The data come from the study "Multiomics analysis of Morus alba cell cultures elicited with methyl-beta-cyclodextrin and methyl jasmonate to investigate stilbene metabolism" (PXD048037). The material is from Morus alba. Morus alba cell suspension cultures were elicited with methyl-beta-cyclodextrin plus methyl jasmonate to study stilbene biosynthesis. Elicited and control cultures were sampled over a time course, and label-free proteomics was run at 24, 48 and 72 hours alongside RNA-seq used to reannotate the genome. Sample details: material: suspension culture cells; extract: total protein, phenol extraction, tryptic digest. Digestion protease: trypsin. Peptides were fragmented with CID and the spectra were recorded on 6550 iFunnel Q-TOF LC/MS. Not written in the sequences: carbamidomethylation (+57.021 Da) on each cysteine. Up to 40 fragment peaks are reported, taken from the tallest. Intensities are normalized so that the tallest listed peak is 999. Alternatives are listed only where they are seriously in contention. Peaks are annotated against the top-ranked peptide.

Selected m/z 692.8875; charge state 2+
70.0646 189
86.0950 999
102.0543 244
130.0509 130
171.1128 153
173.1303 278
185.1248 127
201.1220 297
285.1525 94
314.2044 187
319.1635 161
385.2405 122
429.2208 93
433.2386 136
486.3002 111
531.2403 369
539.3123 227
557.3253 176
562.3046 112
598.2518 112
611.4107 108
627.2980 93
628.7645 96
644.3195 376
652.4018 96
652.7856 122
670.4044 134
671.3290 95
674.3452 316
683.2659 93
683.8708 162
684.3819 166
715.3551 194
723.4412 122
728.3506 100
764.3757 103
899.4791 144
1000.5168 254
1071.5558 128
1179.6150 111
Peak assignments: 70.0646 [imm P], 86.0950 [imm L/I], 173.1303 [a2], 185.1248 [LA internal], 201.1220 [b2], 314.2044 [b3], 319.1635 [y3], 385.2405 [b4], 531.2403 [y5], 539.3123 [b6-H2O], 557.3253 [b6], 627.2980 [y6-NH3], 644.3195 [y6], 652.4018 [b7-H2O], 670.4044 [b7], 683.8708 [precursor-H2O^2], 684.3819 [precursor-NH3^2], 715.3551 [y7], 723.4412 [b8-H2O], 899.4791 [y9], 1000.5168 [y10], 1071.5558 [y11]
Call: SLLATALALPDDGK [0.99]
Mods: none
Monoisotopic mass: 1383.7609 Da
Error: -0.4 ppm
Intensity explained: 68%
Bond coverage: 9 of 13
Observed mass: 1383.760 Da
Cleavage: one end was not made by the enzyme
Order taken from the database: S1-L2, P10-D11, D12-K14